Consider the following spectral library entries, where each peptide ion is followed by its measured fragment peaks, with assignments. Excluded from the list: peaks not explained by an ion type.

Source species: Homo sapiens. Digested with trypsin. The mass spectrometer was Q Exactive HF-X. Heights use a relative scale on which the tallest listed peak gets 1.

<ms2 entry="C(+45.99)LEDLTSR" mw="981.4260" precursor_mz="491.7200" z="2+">
<ms2>
<p mz="175.119" intensity="0.225" annotation="y1"/>
<p mz="235.093" intensity="1.000" annotation="a2"/>
<p mz="363.201" intensity="0.160" annotation="y3"/>
<p mz="476.287" intensity="0.261" annotation="y4"/>
<p mz="591.314" intensity="0.181" annotation="y5"/>
<p mz="720.352" intensity="0.432" annotation="y6"/>
</ms2>
</ms2>
ID confidence: 99%

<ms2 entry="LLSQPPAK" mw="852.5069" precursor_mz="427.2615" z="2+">
<ms2>
<p mz="101.072" intensity="0.104" annotation="Q immonium"/>
<p mz="129.102" intensity="0.376" annotation="y1-H2O"/>
<p mz="130.086" intensity="0.169" annotation="y1-NH3"/>
<p mz="147.113" intensity="0.209" annotation="y1"/>
<p mz="199.180" intensity="0.426" annotation="a2"/>
<p mz="218.149" intensity="0.060" annotation="y2"/>
<p mz="227.174" intensity="0.071" annotation="b2"/>
<p mz="266.150" intensity="0.114" annotation="int(PPA)"/>
<p mz="315.203" intensity="0.331" annotation="y3"/>
<p mz="394.244" intensity="0.100" annotation="y4-H2O"/>
<p mz="412.255" intensity="1.000" annotation="y4"/>
<p mz="627.341" intensity="0.087" annotation="y6"/>
</ms2>
</ms2>
ID confidence: 99%